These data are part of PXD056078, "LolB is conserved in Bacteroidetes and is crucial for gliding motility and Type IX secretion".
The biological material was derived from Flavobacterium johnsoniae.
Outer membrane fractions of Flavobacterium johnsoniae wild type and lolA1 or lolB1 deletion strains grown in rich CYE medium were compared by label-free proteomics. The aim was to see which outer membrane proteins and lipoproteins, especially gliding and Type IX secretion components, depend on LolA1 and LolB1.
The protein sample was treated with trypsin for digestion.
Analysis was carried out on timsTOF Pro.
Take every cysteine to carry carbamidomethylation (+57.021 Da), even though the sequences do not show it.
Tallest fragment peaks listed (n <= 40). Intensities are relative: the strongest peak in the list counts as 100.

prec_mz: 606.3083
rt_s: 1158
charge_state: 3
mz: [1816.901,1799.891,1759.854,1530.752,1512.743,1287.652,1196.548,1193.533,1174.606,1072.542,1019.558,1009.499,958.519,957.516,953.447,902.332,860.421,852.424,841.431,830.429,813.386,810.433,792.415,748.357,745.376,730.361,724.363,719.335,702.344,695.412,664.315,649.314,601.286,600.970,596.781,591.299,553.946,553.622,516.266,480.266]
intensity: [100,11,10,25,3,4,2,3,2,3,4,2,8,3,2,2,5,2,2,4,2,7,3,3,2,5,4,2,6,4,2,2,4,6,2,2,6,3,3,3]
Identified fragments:
695.412  y6
810.433  y7
957.516  y8
1072.542  y9
730.361  y13(2+)
1530.752  y14
553.622  y15(3+)
1759.854  y16
745.376  b8
860.421  b9
792.415  y7-H2O
1512.743  y14-H2O
Call: GTKAGTQTDFDGKYSIK (confidence 90%)
Calculated monoisotopic mass: 1815.9003 Da | Precursor error: +1.5 ppm | Share of listed intensity explained: 27% | Backbone bonds with an ion: 8 of 16 | Taxon: Flavobacterium johnsoniae | Measured neutral mass: 1815.903 Da | Stretches of unproven order: G5-T8, G12-K17